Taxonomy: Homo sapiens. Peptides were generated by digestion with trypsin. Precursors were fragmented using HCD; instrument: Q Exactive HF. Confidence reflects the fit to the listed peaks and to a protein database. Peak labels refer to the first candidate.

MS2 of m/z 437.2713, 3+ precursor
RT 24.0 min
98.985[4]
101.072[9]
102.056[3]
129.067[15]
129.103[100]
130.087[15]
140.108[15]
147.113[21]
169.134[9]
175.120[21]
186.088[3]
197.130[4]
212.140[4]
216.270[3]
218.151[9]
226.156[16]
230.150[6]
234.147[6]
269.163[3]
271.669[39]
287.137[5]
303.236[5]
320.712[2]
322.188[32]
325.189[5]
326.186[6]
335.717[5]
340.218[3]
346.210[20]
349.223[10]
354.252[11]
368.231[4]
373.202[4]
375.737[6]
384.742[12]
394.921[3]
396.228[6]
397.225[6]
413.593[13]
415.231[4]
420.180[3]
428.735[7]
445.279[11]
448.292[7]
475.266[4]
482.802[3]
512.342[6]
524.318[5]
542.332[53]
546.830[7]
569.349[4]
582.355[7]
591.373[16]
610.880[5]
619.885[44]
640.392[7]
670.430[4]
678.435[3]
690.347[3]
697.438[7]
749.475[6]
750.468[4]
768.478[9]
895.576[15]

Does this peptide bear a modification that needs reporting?
No, none.

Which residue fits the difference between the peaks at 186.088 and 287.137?
Delta = 101.049; match: threonine (T) (residue mass 101.048).

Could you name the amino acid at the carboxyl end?
Lysine [K].

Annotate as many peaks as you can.
147.113: y1+ | 218.151: y2+ | 346.210: y4+ | 445.279: y5+ | 542.332: y6+ | 271.669: y6++ | 670.430: y7+ | 335.717: y7++ | 895.576: y9+ | 448.292: y9++ | 512.342: y10++ | 591.373: y12++ | 619.885: y13++ | 413.593: y13+++ | 129.067: b2+ | 186.088: b3+ | 287.137: b4+ | 415.231: b5+ | 768.478: b8+ | 384.742: b8++ | 482.802: b10++ | 546.830: b12++ | 582.355: b13++ | 129.103: y1-H2O+ | 130.087: y1-NH3+ | 610.880: y13-H2O++ | 397.225: b5-H2O+ | 750.468: b8-H2O+ | 375.737: b8-H2O++ | 101.072: a2+ | 169.134: internal PV-CO | 197.130: internal PV | 212.140: internal TK-H2O | 226.156: internal KP | 230.150: internal TK | 325.189: internal PVGA | 354.252: internal KPK | 396.228: internal PVGAA

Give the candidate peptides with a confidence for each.
AGGTKPKKPVGAAK - 99%